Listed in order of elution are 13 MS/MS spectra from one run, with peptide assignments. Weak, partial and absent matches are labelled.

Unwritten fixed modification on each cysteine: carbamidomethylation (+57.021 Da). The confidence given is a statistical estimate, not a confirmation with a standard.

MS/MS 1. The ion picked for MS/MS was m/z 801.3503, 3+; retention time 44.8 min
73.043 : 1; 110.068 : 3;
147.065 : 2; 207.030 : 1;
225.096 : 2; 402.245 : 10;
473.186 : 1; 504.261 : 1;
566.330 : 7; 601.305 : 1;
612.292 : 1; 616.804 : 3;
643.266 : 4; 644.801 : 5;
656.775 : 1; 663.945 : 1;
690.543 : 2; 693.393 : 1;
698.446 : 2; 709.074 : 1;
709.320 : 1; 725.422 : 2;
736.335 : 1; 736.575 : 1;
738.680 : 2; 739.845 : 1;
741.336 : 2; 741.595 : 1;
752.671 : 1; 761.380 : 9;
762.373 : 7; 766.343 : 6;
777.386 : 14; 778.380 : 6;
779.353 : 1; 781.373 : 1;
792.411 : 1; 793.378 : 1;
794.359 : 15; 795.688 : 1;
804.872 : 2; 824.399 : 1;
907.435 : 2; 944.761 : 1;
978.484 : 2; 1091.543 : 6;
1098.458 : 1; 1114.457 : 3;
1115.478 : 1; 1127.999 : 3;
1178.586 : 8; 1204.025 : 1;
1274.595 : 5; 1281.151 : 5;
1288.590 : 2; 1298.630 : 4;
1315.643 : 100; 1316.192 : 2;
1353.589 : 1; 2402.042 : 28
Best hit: VEDEPQESAEPENSEEVEKVE (90%)
Precursor error: -0.1 ppm
From protein: Small ribosomal subunit protein uS4 (rps4, A0A1N5VU80)
Protein positions: 180-200
Residues the ladder does not order: V1-E4, P5-A9, P11-V17, E18-V20
Peak labels: prec (2402.04) | y11^2+ (644.80) | b10 (1114.46) | b20^2+ (1128.00) | y11 (1288.59) | y4 (504.26) | y12^2+ (709.32) | y14-H2O^2+ (779.35) | b4 (473.19) | prec-NH3^3+ (795.69) | y13-NH3^2+ (736.34)

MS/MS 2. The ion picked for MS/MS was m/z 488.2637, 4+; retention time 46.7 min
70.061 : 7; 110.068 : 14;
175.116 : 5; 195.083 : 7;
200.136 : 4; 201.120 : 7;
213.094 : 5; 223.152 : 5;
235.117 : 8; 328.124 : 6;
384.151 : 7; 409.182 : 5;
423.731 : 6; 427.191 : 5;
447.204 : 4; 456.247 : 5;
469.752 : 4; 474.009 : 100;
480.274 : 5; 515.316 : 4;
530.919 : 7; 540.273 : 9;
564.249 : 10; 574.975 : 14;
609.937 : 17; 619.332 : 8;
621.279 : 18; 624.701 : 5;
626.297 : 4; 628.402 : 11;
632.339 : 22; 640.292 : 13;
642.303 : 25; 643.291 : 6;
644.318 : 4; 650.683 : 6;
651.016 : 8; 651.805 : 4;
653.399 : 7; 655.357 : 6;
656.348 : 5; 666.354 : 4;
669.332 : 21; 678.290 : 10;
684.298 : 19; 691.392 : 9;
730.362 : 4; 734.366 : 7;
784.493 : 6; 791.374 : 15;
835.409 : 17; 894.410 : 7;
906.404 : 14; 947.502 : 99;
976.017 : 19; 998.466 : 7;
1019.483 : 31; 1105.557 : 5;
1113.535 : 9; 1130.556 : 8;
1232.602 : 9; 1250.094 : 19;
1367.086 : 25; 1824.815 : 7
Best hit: unidentified

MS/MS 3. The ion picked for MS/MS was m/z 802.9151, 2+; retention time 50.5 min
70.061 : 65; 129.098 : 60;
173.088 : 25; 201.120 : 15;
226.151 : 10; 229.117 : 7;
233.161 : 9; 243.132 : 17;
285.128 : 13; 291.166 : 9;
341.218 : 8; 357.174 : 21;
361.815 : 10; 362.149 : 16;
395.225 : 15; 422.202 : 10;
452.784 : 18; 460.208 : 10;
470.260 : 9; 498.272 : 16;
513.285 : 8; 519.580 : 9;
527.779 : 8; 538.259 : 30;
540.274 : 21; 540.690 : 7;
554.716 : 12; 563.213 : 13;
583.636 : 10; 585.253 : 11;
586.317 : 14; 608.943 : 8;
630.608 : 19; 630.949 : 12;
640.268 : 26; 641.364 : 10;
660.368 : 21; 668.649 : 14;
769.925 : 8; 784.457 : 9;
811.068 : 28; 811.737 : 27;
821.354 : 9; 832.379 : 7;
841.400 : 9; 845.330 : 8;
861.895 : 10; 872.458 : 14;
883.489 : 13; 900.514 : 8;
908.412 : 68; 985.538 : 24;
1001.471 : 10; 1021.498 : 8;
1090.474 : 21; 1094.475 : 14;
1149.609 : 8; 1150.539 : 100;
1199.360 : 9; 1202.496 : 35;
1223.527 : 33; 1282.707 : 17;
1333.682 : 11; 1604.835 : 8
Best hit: TAVNAYITNAPDGGIK (90%)
Precursor error: -3.1 ppm
From protein: Glucose 1-dehydrogenase (CSP5_0708, A0A1N5TVS6)
Protein positions: 2-17
Residues the ladder does not order: T1-V3, N4-Y6, T8-A10, P11-K16
Peak labels: y10 (985.54) | y9 (872.46) | y6 (586.32) | y13 (1333.68) | prec (1604.84)

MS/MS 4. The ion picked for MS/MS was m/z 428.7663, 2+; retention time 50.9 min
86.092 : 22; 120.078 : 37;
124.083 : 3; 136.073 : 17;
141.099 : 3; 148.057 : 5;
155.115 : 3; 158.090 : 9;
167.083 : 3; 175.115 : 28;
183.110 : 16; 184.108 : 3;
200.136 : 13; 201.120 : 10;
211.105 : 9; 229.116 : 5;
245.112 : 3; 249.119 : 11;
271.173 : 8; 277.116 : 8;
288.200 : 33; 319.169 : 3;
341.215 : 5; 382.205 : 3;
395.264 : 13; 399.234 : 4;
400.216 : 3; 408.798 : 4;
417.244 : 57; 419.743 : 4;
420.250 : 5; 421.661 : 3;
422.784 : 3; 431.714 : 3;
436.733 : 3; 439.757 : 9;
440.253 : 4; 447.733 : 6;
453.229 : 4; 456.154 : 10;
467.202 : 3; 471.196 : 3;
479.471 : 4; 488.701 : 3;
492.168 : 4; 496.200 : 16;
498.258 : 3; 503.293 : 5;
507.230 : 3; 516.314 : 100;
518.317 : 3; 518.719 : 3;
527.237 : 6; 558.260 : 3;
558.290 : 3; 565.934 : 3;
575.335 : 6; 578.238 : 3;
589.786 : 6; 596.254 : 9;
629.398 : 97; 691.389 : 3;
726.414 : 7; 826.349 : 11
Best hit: LNIVEIR (80%); something else (20%)
Peak labels: y4 (516.31) | y5 (629.40) | y3 (417.24) | y2 (288.20) | a2 (200.14) | y1-NH3 (158.09) | b2-NH3 (211.11) | y2-NH3 (271.17) | y6-NH3 (726.41) | internal-VE (229.12) | b3 (341.22) | prec-NH3^2+ (420.25) | y3-H2O (399.23) | y3-NH3 (400.22)

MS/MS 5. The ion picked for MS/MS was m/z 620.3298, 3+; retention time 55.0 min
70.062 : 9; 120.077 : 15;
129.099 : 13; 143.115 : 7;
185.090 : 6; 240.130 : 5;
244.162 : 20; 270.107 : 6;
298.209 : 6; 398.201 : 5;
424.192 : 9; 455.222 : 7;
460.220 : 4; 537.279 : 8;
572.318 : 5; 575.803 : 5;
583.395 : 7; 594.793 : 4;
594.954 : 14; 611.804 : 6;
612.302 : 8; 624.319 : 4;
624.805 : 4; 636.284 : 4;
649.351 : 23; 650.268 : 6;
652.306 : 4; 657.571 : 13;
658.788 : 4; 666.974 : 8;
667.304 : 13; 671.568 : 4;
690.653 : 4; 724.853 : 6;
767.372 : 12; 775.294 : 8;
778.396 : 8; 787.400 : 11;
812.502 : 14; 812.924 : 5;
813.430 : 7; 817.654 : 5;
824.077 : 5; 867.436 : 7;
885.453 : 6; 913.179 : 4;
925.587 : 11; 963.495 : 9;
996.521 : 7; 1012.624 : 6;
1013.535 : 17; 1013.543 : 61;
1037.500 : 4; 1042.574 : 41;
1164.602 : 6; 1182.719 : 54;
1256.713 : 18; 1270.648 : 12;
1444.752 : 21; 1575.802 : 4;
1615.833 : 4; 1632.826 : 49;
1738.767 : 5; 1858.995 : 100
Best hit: LIALAQSMGIETSGKDPK (60%); something else (40%)
Peak labels: prec (1859.00) | y16 (1632.83) | y2 (244.16) | y10-H2O (1013.54) | y14^2+ (724.85) | b3 (298.21) | b16 (1615.83)

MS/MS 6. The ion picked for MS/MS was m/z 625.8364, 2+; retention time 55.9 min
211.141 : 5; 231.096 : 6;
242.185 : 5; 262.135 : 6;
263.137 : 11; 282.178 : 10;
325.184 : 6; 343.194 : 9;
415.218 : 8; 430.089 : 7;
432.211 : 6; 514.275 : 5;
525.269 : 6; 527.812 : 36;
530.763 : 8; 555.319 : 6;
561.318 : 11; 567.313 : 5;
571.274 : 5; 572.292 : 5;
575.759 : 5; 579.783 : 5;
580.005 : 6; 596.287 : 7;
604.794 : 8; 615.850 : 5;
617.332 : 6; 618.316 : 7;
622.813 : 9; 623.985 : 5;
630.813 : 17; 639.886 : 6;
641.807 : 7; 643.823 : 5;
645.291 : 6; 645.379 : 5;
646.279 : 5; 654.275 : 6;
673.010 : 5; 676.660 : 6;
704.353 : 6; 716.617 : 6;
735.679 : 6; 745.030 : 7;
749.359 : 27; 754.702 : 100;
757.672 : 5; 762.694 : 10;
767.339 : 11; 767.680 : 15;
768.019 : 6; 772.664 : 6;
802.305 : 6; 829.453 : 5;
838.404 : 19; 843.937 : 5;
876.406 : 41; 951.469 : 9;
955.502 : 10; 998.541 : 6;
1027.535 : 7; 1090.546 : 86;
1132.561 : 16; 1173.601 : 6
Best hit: DLENVLKEYK (40%); something else (60%)
Peak labels: prec-NH3^2+ (617.33) | y4 (567.31) | b5 (571.27)

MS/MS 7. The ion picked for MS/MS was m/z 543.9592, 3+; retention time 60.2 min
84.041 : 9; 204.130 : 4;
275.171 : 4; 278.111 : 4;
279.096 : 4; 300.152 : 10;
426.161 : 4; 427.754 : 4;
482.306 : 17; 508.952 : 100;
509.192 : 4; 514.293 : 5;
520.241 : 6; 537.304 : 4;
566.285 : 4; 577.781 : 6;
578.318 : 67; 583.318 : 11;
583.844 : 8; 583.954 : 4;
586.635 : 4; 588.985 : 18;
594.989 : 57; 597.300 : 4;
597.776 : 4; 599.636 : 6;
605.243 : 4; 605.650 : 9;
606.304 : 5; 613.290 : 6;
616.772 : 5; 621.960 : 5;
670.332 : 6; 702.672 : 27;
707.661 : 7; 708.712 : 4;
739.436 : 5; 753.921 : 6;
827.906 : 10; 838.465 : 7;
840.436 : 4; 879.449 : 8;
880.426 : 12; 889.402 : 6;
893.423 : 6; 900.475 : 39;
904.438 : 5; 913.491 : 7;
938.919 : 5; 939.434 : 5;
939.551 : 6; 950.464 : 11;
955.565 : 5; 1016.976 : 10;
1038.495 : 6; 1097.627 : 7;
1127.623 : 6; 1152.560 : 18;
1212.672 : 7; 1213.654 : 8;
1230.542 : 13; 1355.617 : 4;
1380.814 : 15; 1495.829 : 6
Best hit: none found

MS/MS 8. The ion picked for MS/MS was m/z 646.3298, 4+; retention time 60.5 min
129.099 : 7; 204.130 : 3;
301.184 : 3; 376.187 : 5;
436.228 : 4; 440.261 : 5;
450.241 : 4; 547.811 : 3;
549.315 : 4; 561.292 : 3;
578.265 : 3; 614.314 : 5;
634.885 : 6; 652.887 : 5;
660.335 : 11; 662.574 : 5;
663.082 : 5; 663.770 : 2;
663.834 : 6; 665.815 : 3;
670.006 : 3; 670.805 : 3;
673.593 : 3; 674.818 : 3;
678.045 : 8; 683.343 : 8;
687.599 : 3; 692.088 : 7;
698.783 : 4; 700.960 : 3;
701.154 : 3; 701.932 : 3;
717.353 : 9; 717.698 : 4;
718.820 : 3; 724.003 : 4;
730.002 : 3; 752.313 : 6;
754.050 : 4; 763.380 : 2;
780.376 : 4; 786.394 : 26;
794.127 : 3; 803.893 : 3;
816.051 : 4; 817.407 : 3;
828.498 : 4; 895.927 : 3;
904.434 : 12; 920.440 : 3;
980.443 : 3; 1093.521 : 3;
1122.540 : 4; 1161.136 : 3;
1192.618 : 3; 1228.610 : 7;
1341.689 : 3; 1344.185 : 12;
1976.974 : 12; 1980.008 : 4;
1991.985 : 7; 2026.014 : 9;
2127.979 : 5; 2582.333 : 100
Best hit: no reliable match

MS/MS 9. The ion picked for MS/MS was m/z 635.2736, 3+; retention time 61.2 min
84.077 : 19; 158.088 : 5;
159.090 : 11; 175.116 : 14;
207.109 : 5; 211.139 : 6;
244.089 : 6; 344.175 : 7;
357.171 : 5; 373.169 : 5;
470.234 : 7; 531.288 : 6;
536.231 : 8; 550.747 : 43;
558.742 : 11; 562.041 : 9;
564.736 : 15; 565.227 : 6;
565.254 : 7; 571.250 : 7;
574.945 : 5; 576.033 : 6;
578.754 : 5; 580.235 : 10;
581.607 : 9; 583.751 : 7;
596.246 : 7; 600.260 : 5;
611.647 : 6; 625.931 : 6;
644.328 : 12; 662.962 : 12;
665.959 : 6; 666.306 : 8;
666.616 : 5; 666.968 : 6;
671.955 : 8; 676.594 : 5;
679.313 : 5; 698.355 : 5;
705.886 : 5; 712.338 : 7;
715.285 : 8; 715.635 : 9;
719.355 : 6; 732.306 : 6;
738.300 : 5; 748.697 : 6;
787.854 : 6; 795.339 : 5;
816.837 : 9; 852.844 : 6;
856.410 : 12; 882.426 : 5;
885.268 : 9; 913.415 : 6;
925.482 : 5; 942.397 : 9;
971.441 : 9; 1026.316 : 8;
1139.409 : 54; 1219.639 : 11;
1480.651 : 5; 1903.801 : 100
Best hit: AEAESWYRSKCEEMK (55%); something else (45%)
Peak labels: imm(W) (159.09) | y4 (536.23)

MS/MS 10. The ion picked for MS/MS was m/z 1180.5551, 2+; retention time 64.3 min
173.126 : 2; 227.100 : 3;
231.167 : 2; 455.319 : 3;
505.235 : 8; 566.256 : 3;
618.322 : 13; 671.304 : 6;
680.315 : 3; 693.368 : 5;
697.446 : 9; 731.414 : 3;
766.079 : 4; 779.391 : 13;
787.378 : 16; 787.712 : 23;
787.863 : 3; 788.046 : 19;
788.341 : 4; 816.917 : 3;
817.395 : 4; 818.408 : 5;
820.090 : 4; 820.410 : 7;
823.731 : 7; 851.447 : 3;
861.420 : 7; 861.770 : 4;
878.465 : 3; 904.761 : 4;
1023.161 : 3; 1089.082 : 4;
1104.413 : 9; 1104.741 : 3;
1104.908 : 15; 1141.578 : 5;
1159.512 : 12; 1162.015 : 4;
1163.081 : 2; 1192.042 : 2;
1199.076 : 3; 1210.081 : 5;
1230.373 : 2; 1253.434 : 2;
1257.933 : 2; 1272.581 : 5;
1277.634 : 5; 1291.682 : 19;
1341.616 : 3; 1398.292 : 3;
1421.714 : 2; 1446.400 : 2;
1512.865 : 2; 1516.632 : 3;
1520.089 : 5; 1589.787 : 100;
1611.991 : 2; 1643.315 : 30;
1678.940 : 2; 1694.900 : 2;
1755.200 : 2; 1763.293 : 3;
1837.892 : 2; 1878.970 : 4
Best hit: LQYVGEDPTDSGGYFIIGGSER (60%); something else (40%)
Peak labels: b7-H2O (787.38) | y6 (618.32) | y5 (505.24) | b7-NH3 (788.34) | y7 (731.41) | y8 (878.47) | b17-H2O (1837.89)

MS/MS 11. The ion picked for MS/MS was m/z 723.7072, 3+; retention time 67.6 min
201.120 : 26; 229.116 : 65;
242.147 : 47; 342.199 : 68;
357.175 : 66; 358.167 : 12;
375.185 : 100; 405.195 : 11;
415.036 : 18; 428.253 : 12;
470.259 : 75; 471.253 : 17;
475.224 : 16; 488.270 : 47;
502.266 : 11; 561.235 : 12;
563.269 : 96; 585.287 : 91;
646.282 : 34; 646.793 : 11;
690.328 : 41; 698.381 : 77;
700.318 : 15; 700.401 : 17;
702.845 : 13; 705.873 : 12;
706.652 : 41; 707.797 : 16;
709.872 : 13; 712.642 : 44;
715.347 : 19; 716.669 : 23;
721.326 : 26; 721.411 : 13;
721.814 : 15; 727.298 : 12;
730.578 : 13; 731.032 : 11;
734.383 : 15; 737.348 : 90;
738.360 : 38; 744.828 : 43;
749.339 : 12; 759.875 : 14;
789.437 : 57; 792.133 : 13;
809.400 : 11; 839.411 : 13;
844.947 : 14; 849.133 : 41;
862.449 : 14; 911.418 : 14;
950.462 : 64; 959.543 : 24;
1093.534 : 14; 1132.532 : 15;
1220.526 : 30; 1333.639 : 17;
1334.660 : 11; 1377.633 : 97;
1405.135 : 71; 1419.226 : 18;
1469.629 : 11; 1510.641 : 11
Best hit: no reliable match

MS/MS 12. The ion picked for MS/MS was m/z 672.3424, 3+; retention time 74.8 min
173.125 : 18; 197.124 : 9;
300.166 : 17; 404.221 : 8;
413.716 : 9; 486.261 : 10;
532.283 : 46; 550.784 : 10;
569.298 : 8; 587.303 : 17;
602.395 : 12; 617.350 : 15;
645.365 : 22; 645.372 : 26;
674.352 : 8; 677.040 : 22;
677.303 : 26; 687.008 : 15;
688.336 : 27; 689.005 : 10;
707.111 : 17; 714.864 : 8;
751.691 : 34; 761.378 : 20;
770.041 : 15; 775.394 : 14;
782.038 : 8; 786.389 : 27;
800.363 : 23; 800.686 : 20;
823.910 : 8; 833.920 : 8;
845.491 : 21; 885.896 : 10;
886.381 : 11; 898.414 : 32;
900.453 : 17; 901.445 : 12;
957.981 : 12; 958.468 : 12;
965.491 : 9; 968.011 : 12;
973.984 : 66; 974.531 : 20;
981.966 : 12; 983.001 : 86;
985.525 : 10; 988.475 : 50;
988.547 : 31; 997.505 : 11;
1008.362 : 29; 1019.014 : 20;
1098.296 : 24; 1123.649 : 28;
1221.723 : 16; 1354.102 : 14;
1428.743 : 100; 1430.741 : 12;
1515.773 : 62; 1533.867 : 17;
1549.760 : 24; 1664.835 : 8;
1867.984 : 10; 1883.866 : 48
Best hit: GLESLSPDEIESLIQQTR (90%)
Precursor error: -8.2 ppm
From protein: Uncharacterized protein (CPM_0926, A0A1N5UGB1)
Protein positions: 11-28
Residues the ladder does not order: G1-L5, P7-I10, S12-L13, Q16-R18
Peak labels: y12 (1428.74) | y13 (1515.77) | y4 (532.28) | y5 (645.37) | y7 (845.49) | y8 (974.53) | b6 (587.30) | y3 (404.22) | b6-H2O (569.30) | y12^2+ (714.86)

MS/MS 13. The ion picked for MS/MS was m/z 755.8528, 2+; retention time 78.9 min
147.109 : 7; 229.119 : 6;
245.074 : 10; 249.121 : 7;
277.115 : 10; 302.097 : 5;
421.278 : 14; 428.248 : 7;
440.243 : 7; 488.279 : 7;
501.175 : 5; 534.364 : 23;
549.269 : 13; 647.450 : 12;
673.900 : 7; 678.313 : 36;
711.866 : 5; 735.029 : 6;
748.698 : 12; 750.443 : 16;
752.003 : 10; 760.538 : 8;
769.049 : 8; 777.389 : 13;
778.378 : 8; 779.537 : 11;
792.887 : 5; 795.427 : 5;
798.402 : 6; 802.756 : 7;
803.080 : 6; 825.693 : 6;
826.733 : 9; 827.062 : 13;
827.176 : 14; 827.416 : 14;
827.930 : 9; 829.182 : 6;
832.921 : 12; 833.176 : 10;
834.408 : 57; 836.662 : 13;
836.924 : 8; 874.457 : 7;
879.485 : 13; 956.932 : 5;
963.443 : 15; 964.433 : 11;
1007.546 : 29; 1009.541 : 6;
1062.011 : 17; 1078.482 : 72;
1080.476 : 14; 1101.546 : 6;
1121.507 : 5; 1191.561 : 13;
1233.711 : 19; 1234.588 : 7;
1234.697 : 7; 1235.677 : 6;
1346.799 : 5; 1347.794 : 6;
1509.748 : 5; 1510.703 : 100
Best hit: FELDDIMEELEK (55%); something else (45%)
Peak labels: prec (1510.70) | b2 (277.12) | y6 (778.38) | y10 (1234.59) | a2 (249.12) | y9 (1121.51)

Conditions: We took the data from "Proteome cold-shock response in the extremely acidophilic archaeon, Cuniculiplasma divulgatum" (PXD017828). Biological source: Cuniculiplasma divulgatum. Recorded for this sample: strain: S5 (JCM 30642T); material: cells; medium: modified DSMZ medium 88. Proteolysis was carried out with trypsin.